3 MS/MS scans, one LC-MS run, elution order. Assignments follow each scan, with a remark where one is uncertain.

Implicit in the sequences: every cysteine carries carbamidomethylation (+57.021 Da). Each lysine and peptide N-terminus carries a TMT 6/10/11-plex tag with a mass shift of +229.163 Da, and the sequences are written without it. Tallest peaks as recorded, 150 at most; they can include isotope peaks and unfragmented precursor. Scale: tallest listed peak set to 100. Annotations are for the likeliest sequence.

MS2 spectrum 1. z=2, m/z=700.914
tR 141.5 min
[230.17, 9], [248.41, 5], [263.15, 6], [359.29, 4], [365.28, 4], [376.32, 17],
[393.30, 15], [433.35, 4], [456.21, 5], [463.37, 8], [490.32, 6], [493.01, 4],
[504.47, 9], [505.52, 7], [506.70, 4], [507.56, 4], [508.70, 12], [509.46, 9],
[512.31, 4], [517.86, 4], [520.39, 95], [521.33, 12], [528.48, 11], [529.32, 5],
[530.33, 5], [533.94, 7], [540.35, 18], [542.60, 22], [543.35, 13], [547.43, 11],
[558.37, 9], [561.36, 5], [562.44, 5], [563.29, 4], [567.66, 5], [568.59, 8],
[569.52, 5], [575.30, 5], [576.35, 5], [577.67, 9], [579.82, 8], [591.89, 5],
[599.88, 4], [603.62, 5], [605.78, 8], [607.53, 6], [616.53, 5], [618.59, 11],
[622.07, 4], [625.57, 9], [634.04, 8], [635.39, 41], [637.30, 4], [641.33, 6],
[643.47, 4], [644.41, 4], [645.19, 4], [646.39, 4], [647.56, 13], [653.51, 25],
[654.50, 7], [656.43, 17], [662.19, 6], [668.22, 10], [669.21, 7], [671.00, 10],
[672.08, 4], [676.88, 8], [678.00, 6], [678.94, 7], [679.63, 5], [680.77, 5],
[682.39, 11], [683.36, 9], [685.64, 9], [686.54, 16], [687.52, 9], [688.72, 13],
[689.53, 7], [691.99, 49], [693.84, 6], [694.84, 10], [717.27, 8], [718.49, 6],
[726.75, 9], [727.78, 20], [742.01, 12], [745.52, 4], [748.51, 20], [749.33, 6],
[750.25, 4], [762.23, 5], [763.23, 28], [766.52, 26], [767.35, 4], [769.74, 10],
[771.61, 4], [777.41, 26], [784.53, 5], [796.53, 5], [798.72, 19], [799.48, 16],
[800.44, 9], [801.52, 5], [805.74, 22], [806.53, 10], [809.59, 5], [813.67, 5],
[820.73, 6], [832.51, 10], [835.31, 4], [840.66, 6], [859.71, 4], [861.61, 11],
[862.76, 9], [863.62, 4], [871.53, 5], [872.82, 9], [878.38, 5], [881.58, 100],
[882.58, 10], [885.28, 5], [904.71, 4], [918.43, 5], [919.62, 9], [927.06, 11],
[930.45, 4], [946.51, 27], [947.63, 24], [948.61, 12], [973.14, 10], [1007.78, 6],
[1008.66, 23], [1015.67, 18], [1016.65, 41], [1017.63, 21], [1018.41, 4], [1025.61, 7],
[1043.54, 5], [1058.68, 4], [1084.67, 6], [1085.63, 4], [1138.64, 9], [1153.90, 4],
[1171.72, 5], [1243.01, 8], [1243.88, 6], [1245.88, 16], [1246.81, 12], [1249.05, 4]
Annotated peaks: 881.58 = b5; 520.39 = y3; 691.99 = parent-H2O(2+); 635.39 = y4; 766.52 = b4; 653.51 = b3; 1008.66 = y7; 748.51 = y5; 540.35 = b2; 376.32 = y1; 393.30 = b1; 521.33 = y3 M+1; 861.61 = y6; 882.58 = b5 M+1; 463.37 = y2; 654.50 = b3 M+1; 1025.61 = b7; 749.33 = y5 M+1; 365.28 = a1; 359.29 = y1-NH3; 767.35 = b4 M+1; 512.31 = a2
What it could be:
- YFILN(+0.98)GSK	high, 99%
Organism: Mus musculus
Precursor neutral mass: 1399.813 Da

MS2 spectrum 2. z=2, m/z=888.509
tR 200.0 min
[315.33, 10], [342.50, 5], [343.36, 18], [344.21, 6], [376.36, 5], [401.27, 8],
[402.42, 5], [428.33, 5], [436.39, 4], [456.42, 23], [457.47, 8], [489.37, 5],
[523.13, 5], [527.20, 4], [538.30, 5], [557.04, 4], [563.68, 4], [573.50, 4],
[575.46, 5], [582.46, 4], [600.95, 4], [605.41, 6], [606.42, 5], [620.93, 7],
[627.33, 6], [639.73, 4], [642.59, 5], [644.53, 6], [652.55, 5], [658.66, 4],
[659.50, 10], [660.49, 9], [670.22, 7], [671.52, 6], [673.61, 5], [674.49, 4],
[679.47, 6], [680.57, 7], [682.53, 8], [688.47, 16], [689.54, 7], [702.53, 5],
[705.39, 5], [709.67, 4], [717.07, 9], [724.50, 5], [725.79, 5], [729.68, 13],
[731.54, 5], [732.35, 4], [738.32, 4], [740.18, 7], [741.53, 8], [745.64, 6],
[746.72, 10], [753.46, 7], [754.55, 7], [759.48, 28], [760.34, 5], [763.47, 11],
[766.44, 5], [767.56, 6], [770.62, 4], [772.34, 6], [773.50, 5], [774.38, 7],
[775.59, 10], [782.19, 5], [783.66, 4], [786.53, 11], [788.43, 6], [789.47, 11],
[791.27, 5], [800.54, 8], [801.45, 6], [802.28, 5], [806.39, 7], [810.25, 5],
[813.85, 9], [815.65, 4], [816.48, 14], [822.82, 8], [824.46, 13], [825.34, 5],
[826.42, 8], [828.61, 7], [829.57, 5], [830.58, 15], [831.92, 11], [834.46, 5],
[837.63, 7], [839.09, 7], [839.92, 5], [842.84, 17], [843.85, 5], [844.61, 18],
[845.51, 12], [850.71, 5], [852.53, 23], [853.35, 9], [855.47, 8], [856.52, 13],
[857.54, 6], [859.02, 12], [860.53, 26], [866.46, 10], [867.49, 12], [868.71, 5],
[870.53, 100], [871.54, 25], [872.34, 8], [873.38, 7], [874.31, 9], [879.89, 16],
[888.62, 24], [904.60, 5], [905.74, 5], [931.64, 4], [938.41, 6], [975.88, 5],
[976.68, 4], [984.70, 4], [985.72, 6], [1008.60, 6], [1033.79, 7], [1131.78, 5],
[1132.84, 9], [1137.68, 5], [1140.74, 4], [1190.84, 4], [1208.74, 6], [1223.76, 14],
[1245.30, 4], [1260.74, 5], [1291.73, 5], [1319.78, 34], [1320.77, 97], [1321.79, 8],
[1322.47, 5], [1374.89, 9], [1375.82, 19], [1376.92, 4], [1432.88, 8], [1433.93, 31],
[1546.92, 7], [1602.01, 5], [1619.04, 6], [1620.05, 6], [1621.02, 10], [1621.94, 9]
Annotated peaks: 1320.77 = y11; 1433.93 = y12; 456.42 = b2; 1375.82 = b10; 343.36 = b1; 879.89 = parent-H2O(2+); 1223.76 = y10; 315.33 = a1; 775.59 = y6-NH3; 1321.79 = y11 M+1; 401.27 = y3; 800.54 = b5; 457.47 = b2 M+1; 1260.74 = b9; 1602.01 = b12; 1131.78 = b8; 984.70 = b7; 1376.92 = b10 M+1
What it could be:
- LLPSCALFQ(+0.98)DLLR	very low, 30%
- LLPSCALFQDLLR picked at isotope +1	very low, 20%
The 1 Da shift has two readings: isotope or deamidation.
Precursor neutral mass: 1775.003 Da

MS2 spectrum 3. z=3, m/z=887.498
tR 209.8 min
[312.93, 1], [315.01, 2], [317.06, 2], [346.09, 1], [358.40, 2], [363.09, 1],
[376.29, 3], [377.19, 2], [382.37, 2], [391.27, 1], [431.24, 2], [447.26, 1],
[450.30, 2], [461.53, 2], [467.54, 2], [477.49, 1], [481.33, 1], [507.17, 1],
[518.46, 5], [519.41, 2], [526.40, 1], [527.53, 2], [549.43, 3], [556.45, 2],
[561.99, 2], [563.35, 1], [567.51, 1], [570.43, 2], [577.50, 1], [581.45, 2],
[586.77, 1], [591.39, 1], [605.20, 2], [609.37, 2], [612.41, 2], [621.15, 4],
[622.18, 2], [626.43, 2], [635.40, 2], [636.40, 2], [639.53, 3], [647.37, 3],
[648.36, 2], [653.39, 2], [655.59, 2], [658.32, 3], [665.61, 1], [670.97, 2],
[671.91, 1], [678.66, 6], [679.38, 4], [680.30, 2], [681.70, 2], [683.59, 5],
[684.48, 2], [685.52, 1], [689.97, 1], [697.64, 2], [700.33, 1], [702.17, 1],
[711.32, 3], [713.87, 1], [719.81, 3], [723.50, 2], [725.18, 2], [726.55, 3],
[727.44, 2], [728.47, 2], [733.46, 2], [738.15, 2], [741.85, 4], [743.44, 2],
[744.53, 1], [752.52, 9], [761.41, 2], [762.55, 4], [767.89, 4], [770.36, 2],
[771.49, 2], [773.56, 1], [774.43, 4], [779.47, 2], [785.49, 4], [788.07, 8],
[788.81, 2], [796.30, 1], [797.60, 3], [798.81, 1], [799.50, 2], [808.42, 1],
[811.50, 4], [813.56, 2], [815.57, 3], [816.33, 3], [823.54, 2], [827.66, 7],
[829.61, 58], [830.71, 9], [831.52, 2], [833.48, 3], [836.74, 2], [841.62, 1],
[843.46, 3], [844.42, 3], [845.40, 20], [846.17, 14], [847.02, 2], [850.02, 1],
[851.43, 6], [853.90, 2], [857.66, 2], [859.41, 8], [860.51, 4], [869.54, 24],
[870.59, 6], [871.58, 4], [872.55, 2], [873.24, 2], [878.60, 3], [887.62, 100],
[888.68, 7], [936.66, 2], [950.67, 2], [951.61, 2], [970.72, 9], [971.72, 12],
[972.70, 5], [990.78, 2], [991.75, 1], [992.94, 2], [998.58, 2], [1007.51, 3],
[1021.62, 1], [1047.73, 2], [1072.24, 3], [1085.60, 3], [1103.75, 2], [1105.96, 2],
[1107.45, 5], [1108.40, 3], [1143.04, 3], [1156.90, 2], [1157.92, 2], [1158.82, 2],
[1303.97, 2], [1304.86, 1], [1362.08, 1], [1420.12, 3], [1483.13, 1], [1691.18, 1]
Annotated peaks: 845.40 = b13(2+); 970.72 = y7; 678.66 = b10(2+); 683.59 = b5; 518.46 = y3; 376.29 = y1; 1303.97 = y10; 570.43 = b4; 1103.75 = b8; 990.78 = b7; 684.48 = b5 M+1; 519.41 = y3 M+1; 1304.86 = y10 M+1; 991.75 = b7 M+1
What it could be:
- VGALIFCLHDFADPLLEAAK picked at isotope +2	fairly high, 90%
Organism: Mus musculus
Precursor neutral mass: 2659.472 Da (M+2 peak)

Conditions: The sample was obtained from Mus musculus. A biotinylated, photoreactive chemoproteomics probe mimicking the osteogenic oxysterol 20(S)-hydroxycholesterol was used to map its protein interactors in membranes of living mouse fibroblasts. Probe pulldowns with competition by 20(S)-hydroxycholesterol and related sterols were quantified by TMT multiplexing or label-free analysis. Sample conditions: strain: NIH3T3; material: cell lysate; extract: biotinylated 20(S)-hydroxycholesterol probe pulldown; method: TMT10plex labelling, real-time search. The proteins were cleaved with trypsin. Peptides were fragmented with CID. Fragments were measured at unit resolution, so match them within 0.5 m/z.